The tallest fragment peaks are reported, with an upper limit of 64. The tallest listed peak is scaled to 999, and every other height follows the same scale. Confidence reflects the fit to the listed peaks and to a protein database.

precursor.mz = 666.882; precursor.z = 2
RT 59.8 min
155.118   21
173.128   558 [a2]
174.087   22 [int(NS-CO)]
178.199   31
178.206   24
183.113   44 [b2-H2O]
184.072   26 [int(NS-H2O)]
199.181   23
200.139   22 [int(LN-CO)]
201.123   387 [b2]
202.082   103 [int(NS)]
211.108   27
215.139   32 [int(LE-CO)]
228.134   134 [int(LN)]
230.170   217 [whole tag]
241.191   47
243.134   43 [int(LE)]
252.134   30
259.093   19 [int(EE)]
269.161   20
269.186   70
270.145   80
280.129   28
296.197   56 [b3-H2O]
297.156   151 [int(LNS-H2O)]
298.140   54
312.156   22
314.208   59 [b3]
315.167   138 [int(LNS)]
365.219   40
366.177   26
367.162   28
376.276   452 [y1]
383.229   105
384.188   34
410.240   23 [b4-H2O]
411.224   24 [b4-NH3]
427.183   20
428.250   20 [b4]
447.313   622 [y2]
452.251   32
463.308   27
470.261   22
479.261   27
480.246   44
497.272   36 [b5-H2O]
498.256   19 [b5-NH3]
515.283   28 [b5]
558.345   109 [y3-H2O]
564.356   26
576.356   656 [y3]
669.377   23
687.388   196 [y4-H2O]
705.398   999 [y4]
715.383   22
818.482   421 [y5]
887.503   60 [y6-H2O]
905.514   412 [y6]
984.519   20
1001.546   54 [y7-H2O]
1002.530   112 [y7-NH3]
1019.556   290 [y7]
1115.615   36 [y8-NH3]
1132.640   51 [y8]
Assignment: SLLNSLEEAK[TMT6plex], probability 99%
Modifications: a TMT 6/10/11-plex tag on K10; Chemical formula: C55[13C]4H102N13[15N]O20; Calculated monoisotopic mass: 1331.7499 Da; Bond coverage: 8 of 9; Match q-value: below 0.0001; Protein: Clusterin (Clu, Q06890); Position in protein: 68-77; Species: Mus musculus; Observed mass: 1331.749 Da; Residues the ladder does not order: S1-L2

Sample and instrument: Sample origin: Mus musculus. Sample conditions: run type: fraction series; material: liver; genotype: Hlcs floxed; time: 24 h fasted; tmt mix: eGFP-injected control and iCre-injected Hlcs liver knockout; fraction: 17. Protease: trypsin. Note that the data were acquired on Orbitrap Fusion Lumos with HCD fragmentation.